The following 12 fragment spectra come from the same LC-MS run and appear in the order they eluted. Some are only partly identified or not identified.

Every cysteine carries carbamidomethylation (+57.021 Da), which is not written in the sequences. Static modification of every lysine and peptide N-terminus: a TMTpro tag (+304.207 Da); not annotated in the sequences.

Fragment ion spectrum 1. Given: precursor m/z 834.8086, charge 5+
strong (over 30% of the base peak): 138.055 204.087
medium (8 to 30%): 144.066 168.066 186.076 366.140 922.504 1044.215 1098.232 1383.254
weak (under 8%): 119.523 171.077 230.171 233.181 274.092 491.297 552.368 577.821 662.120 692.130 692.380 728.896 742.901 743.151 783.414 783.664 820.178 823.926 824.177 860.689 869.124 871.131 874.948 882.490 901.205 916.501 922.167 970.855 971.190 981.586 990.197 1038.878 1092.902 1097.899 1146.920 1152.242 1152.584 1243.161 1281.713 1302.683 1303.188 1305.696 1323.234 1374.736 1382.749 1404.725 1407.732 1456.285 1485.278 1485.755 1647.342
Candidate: KEDALN(HexNAc4Hex4Fuc1)ETRESETK picked at isotope +1
Confidence: probable, 90%
Molecular formula: C152[13C]21H289N27[15N]6O82
Share of listed intensity explained: 85%
Ion assignments: oxonium HexNAc fragment at 138.055; oxonium HexNAc at 204.087; oxonium HexNAc-2H2O at 168.066; oxonium HexNAc-H2O at 186.076; Y1+++ at 922.504; oxonium HexHexNAc at 366.140; Y4+++ at 1098.232; oxonium HexNAc fragment at 144.066; Y3+++ at 1044.215; Y1++ at 1383.254; Y2+++ at 990.197; Y1+Fuc+++ at 971.190; Y2++++ at 742.901; Y5+++ iso1 at 1152.584; Y1++++ iso1 at 692.380; Y1++++ at 692.130; Y2++++ iso1 at 743.151; Y3++++ iso1 at 783.664; b3 at 981.586; Y3++++ at 783.414; Y4++++ iso1 at 824.177; Y2+Fuc+++ at 1038.878; Y1+Fuc++ at 1456.285; Y5+++ at 1152.242; Y4++++ at 823.926; b3++ at 491.297; y7++ at 577.821; y2 at 552.368; Y0++ at 1281.713

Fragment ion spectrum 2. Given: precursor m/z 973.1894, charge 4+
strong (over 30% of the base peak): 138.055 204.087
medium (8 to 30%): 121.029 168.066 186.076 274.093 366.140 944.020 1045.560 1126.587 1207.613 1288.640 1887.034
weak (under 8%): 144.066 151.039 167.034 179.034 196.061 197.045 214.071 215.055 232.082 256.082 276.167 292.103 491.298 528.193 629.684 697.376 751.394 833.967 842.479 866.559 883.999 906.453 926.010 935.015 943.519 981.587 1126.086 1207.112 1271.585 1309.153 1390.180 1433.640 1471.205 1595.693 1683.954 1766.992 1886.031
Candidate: KEDALN(HexNAc4Hex5NeuAc2)ETR picked at isotope +1
Confidence: probable, 90%
Molecular formula: C143[13C]14H260N22[15N]4O85
Share of listed intensity explained: 86%
Ion assignments: oxonium HexNAc fragment at 138.055; oxonium HexNAc at 204.087; oxonium NeuAc-H2O at 274.093; Y1++ at 944.020; Y4++ at 1207.613; oxonium HexNAc-2H2O at 168.066; oxonium HexHexNAc at 366.140; Y3++ at 1126.587; oxonium HexNAc-H2O at 186.076; Y1 at 1887.034; Y2++ at 1045.560; Y5++ at 1288.640; b3 at 981.587; oxonium NeuAc at 292.103; oxonium HexNAc fragment at 144.066; Y0++ at 842.479; Y2+++ at 697.376; Y1+++ at 629.684; Y0 at 1683.954; y2 at 276.167; b2 at 866.559; Y3+++ at 751.394; oxonium Hex2HexNAc at 528.193; b3++ at 491.298

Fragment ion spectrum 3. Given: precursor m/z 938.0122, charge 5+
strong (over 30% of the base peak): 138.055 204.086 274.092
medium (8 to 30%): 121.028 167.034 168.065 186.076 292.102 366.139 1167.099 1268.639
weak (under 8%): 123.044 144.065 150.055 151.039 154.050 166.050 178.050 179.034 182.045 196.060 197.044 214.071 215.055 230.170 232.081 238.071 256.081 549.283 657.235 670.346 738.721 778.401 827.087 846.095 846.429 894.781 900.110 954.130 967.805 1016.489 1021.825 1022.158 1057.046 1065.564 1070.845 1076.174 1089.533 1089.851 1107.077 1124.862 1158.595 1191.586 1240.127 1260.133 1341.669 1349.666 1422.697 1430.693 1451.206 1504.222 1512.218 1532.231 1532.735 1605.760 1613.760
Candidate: unknown

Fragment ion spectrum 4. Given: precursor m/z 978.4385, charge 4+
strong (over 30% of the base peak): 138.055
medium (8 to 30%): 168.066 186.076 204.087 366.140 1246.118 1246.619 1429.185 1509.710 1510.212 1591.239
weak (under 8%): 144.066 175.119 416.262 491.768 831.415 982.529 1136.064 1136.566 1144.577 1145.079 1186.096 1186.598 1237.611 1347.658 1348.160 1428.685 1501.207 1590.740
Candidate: unidentified

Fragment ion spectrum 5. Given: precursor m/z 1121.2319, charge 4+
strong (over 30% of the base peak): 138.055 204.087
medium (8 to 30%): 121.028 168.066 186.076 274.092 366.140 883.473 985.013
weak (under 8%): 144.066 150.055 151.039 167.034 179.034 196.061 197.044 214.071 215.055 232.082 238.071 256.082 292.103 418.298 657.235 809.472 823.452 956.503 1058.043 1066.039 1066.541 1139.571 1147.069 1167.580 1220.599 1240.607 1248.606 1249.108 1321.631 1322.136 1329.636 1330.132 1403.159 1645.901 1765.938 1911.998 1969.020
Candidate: LYLDHNN(HexNAc6Hex6Fuc1NeuAc2)LTR
Confidence: probable, 90%
Molecular formula: C175[13C]7H294N26[15N]2O100
Precursor mass error: +0.6 ppm
Share of listed intensity explained: 84%
Ion assignments: oxonium HexNAc fragment at 138.055; oxonium HexNAc at 204.087; oxonium NeuAc-H2O at 274.092; oxonium HexNAc-2H2O at 168.066; oxonium HexHexNAc at 366.140; oxonium HexNAc-H2O at 186.076; Y2++ at 985.013; Y1++ at 883.473; oxonium HexNAc fragment at 144.066; oxonium NeuAc at 292.103; Y1+Fuc at 1911.998; Y1 at 1765.938; Y3++ iso1 at 1066.541; Y3++ at 1066.039; b4 at 809.472; Y1+Fuc++ at 956.503; Y2+Fuc++ at 1058.043; Y4++ at 1147.069; Y2 at 1969.020; oxonium HexHexNAcNeuAc at 657.235; b1 at 418.298

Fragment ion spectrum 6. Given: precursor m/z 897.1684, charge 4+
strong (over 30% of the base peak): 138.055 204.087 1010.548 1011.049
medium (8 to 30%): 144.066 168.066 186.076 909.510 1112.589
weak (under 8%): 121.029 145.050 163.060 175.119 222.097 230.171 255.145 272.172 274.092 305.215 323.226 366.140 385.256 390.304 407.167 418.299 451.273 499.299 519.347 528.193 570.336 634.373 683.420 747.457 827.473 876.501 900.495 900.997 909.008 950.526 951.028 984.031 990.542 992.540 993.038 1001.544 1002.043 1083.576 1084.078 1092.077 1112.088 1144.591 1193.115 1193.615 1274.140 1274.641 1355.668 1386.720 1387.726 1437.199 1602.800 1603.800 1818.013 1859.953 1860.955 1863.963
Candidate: ITDIEN(HexNAc4Hex5Fuc1)GSLANIPR
Confidence: probable, 90%
Molecular formula: C140[13C]7H246N24[15N]2O75
Precursor mass error: +1.0 ppm
Share of listed intensity explained: 84%
Ion assignments: oxonium HexNAc at 204.087; oxonium HexNAc fragment at 138.055; Y1++ iso1 at 1011.049; Y1++ at 1010.548; oxonium HexNAc-H2O at 186.076; oxonium HexNAc-2H2O at 168.066; oxonium HexNAc fragment at 144.066; Y0++ iso1 at 909.510; oxonium HexHexNAc at 366.140; Y0++ at 909.008; b3 at 634.373; y2 at 272.172; b1 at 418.299; Y4++ iso1 at 1274.641; Y1+Fuc++ iso1 at 1084.078; Y2++ at 1112.088; y5 at 570.336; b4 at 747.457; b5 at 876.501; oxonium Hex2HexNAc at 528.193; Y3++ at 1193.115; y8 at 827.473; y4 at 499.299; Y4++ at 1274.140; Y1+Fuc++ at 1083.576; a1 at 390.304; b2 at 519.347; y6 at 683.420; y2-NH3 at 255.145; y3 at 385.256; y1 at 175.119; b6 at 990.542; cleaved tag at 305.215

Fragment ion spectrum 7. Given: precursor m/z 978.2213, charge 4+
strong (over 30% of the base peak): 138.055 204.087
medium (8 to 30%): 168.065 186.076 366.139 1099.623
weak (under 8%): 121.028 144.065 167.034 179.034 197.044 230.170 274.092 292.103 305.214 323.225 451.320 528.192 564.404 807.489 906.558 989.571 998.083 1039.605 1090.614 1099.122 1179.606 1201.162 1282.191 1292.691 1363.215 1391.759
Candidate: EVN(HexNAc4Hex5NeuAc1)DTLLVNELK picked at isotope +1
Confidence: probable, 90%
Molecular formula: C149[13C]14H272N22[15N]4O81
Share of listed intensity explained: 91%
Ion assignments: oxonium HexNAc fragment at 138.055; oxonium HexNAc at 204.087; oxonium HexNAc-2H2O at 168.065; oxonium HexNAc-H2O at 186.076; Y1++ at 1099.623; oxonium HexHexNAc at 366.139; oxonium NeuAc-H2O at 274.092; oxonium HexNAc fragment at 144.065; y1 at 451.320; y4 at 807.489; Y2++ at 1201.162; Y0++ at 998.083; y2 at 564.404; Y3++ at 1282.191; oxonium NeuAc at 292.103; y5 at 906.558; Y4++ at 1363.215; cleaved tag at 305.214; oxonium Hex2HexNAc at 528.192

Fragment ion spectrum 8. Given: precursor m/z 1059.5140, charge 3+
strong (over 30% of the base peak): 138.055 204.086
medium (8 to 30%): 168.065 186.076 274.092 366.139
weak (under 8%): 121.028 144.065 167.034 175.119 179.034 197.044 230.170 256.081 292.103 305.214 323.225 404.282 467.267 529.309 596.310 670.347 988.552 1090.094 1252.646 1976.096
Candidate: VEAAQNLTLPGSLR with an N-glycan of about 1404 Da, composition not settled
Confidence: probable, 90%
Ion assignments: oxonium HexNAc fragment at 138.055; oxonium HexNAc at 204.086; oxonium HexNAc-2H2O at 168.065; oxonium HexNAc-H2O at 186.076; oxonium HexHexNAc at 366.139; oxonium HexNAc fragment at 144.065; Y1++ at 988.552; Y1 at 1976.096; y5 at 529.309; cleaved tag at 305.214; Y2++ at 1090.094; b1 at 404.282; y1 at 175.119

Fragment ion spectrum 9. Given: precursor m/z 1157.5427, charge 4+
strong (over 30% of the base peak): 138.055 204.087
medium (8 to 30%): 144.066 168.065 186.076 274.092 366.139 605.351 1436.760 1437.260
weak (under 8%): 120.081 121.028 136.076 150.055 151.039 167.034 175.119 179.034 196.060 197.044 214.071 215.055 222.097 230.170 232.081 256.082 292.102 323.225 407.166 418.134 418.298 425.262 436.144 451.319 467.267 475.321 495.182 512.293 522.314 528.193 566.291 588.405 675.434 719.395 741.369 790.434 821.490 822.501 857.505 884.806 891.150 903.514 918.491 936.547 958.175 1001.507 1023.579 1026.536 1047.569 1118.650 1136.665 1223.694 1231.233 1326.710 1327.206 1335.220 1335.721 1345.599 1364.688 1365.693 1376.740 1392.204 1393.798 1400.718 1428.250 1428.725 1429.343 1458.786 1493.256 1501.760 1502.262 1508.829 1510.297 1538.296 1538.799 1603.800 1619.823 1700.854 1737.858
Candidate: no reliable match

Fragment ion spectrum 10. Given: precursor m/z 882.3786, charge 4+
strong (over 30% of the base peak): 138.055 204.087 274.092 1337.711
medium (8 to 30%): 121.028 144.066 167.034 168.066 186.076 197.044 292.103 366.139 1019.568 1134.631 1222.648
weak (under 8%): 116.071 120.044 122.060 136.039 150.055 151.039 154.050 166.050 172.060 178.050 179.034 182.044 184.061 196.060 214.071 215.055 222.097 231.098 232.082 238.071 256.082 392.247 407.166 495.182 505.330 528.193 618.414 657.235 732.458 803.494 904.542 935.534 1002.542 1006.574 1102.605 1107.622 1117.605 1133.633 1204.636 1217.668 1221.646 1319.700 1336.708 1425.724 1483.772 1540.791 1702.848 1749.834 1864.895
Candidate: SIIN(HexNAc5Hex4Fuc1NeuAc2)ATDP
Confidence: probable, 90%
Molecular formula: C135[13C]7H233N17[15N]2O82
Precursor mass error: +0.9 ppm
Share of listed intensity explained: 74%
Ion assignments: oxonium HexNAc at 204.087; oxonium HexNAc fragment at 138.055; oxonium NeuAc-H2O at 274.092; Y1 at 1337.711; oxonium HexNAc-H2O at 186.076; oxonium HexNAc-2H2O at 168.066; oxonium HexHexNAc at 366.139; oxonium NeuAc at 292.103; Y0 at 1134.631; oxonium HexNAc fragment at 144.066; b7 at 1019.568; b3 at 618.414; y1 at 116.071; b7-NH3 at 1002.542; b2 at 505.330; Y4 at 1864.895; b5 at 803.494; Y2 at 1540.791; y2 at 231.098; b1 at 392.247; b4 at 732.458; oxonium Hex2HexNAc at 528.193; Y3 at 1702.848; b6 at 904.542; oxonium HexHexNAcNeuAc at 657.235; Y1+Fuc at 1483.772

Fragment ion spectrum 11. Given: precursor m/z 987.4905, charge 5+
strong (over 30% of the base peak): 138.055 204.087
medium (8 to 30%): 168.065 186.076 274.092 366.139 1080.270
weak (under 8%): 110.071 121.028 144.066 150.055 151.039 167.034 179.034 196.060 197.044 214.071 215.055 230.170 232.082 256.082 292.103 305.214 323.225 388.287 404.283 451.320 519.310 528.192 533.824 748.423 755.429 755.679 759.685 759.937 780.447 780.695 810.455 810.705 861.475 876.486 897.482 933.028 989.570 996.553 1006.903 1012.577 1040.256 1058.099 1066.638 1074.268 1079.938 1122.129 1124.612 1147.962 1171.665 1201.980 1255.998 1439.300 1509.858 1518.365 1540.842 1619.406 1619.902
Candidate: VDKDLQSLEDILHQVENK carrying about 1898 Da of N-glycan of unsettled composition
Confidence: probable, 90%
Ion assignments: oxonium HexNAc fragment at 138.055; oxonium HexNAc at 204.087; oxonium HexNAc-2H2O at 168.065; Y1+++ at 1080.270; oxonium NeuAc-H2O at 274.092; oxonium HexNAc-H2O at 186.076; oxonium HexHexNAc at 366.139; oxonium HexNAc fragment at 144.066; b9-NH3++ at 810.455; b9-NH3 at 1619.902; Y0+++ at 1012.577; oxonium NeuAc at 292.103; b10++ at 876.486; b11++ at 933.028; y1 at 451.320; b12++ at 989.570; Y0++ at 1518.365; Y2+++ at 1147.962; Y0++++ at 759.685; Y4+++ at 1255.998; immonium H at 110.071; Y0++++ iso1 at 759.937; Y3+++ at 1201.980; b4 at 1066.638; b13++ at 1058.099; b14++ at 1122.129; y7 at 1171.665; cleaved tag at 305.214; b1 at 404.283; b2 at 519.310; b14+++ at 748.423; b4++ at 533.824; oxonium Hex2HexNAc at 528.192

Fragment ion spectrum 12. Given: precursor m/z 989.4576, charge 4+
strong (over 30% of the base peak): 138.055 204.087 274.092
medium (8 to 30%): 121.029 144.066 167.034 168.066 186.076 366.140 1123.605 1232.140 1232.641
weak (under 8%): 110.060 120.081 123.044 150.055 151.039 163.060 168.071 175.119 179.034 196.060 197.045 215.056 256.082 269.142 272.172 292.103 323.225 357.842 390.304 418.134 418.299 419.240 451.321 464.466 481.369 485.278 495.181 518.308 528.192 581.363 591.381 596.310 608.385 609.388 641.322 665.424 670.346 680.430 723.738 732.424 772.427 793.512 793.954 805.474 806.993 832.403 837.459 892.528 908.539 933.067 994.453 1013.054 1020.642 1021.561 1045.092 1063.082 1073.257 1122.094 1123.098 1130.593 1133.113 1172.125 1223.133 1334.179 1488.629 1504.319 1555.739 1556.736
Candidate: IYVLDGTQNDTAFVFPR carrying about 1695 Da of N-glycan of unsettled composition
Confidence: probable, 90%
Ion assignments: oxonium HexNAc fragment at 138.055; oxonium HexNAc at 204.087; oxonium NeuAc-H2O at 274.092; Y1++ iso1 at 1232.641; oxonium HexNAc-H2O at 186.076; oxonium HexNAc-2H2O at 168.066; oxonium HexHexNAc at 366.140; oxonium HexNAc fragment at 144.066; Y1++ at 1232.140; oxonium NeuAc at 292.103; y3 at 419.240; b1 at 418.299; b5 at 908.539; Y0++ at 1130.593; y2 at 272.172; b2 at 581.363; y7 at 837.459; b3 at 680.430; a1 at 390.304; oxonium Hex2HexNAc at 528.192; y1 at 175.119; b4 at 793.512; immonium F at 120.081; y4 at 518.308

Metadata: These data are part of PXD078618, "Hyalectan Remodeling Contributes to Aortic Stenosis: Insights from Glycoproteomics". The sample was obtained from Homo sapiens. Guanidine HCl extracts of valve leaflets; reduction, alkylation, trypsin/LysC digestion, C18 cleanup, TMTpro 16plex labelling, HILIC-Z glycopeptide enrichment into 16 fractions; nanoLC C18 on Orbitrap Ascend with HCD-alt-EThcD. Recorded for this sample: material: aortic valve leaflet; extract: guanidine HCl extract, glycopeptide enriched (HILIC-Z); multiplexed groups: control valve, noncalcified and calcified regions of diseased valve, pooled reference. Protein digestion was performed with trypsin. Precursors were fragmented using HCD; instrument: Orbitrap Ascend.